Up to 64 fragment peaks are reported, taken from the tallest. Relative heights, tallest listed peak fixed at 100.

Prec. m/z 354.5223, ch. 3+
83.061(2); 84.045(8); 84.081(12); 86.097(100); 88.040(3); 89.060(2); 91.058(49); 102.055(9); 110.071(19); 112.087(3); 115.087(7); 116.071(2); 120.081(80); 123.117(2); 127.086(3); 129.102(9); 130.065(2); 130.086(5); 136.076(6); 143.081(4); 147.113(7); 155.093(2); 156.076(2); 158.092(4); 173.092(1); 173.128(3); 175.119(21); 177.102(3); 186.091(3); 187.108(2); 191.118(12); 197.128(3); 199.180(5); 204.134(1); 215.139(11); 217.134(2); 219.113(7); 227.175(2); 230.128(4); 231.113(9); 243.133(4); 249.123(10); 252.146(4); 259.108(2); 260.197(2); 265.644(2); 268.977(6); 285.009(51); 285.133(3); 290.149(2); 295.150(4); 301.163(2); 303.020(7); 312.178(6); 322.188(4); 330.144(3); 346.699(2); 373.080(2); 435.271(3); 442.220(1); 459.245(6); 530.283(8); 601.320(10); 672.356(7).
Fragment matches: 175.119 is y1 +R | 312.178 is y2 +H | 459.245 is y3 +F | 230.128 is y3^2 | 530.283 is y4 +A | 265.644 is y4^2 | 601.320 is y5 +A | 301.163 is y5^2 | 672.356 is y6 +A | 243.133 is b2 +LE | 158.092 is y1-17 | 295.150 is y2-17 | 442.220 is y3-17 | 215.139 is a2 | 115.087 is int AA-28 | 143.081 is int AA | 191.118 is int FA-28 | 219.113 is int FA | 285.133 is int FH | 290.149 is int FAA | 84.045 is imm E-18 | 86.097 is imm L/I | 102.055 is imm E | 110.071 is imm H | 112.087 is imm R-17 | 120.081 is imm F
Rank 1: LEFAAAFHR
Conf.: confident
Close rivals: nothing close
Calculated mass: 1060.5454 Da
Precursor error: -0.3 ppm
Cleavages seen: 7 of 8
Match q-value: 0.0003
Neutral mass: 1060.545 Da

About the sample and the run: Digestion of the proteins employed trypsin. Fragmentation mode: HCD.